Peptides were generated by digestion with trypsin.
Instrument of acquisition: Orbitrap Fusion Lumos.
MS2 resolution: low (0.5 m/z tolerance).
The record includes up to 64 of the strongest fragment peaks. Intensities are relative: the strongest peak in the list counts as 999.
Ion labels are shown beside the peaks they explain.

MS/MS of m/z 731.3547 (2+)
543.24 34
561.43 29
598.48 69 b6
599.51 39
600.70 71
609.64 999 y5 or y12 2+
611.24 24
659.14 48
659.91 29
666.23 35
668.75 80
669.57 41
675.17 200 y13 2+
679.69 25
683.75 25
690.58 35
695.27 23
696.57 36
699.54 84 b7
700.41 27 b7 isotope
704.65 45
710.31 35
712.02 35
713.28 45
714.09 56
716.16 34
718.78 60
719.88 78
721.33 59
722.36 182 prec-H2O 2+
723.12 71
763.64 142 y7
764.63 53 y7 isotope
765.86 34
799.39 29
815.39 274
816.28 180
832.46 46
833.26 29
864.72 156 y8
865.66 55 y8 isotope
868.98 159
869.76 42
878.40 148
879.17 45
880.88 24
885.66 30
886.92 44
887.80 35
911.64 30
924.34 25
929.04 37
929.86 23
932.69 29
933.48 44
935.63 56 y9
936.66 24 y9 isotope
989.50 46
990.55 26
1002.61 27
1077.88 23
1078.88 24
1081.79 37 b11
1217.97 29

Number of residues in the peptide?
Residue count: 14.

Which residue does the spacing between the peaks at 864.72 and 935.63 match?
The gap is 70.91, which matches alanine (A), residue mass 71.04.

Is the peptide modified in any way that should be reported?
Yes. To report: acetylation on the N-terminus.

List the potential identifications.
{"(ac)-AMPGQATPGEVSFK": 0.95}

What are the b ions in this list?
b6, b7 and b11.

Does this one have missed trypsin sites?
No site was missed.

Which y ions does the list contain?
y7, y8, y9 and y13.